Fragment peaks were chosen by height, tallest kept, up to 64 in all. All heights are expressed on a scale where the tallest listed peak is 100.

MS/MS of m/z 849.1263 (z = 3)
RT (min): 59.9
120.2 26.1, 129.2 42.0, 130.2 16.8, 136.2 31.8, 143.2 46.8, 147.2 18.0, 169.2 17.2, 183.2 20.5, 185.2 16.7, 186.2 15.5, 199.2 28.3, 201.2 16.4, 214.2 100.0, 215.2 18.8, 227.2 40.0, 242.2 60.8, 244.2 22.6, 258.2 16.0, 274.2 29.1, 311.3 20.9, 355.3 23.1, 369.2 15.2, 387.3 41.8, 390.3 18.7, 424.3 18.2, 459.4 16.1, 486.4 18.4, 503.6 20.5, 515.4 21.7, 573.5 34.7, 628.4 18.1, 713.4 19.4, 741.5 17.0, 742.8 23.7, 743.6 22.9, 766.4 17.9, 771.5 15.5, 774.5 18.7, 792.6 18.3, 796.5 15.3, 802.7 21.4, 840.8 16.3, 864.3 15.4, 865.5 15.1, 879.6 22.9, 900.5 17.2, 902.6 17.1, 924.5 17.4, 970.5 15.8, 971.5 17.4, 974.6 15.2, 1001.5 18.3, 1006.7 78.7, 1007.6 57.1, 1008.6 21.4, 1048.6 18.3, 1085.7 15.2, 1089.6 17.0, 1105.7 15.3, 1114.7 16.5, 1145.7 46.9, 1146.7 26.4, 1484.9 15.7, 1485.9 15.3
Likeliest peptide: [Carbamidomethyl]-AIIC[Carbamidomethyl]IISNPVNSTVPIASEAYKK
Chance of being right: 65%
Peak labels:
147.2	y1 +K
796.5	y7
1006.7	y9 +PI
1105.7	y10 +V
802.7	y15 2+
573.5	y16 3+ +N
242.2	b2 +[Carbamidomethyl]-AI
355.3	b3 +I
515.4	b4 +C[Carbamidomethyl]
628.4	b5 +I
741.5	b6 +I
924.5	b8-H2O
214.2	a2
129.2	b1 or y1-H2O
258.2	y2-NH3 or b4 2+
136.2	Imm-Y
1007.6	y9 M+1

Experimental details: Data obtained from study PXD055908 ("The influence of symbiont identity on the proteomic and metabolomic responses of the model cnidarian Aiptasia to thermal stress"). Organism(s): Exaiptasia diaphana. Recorded for this sample: material: host tissue fraction (symbionts removed). The protease here was trypsin. Mass spectrometer Orbitrap Fusion Lumos, fragmentation HCD. Low-resolution MS/MS; allow 0.5 m/z on fragment masses.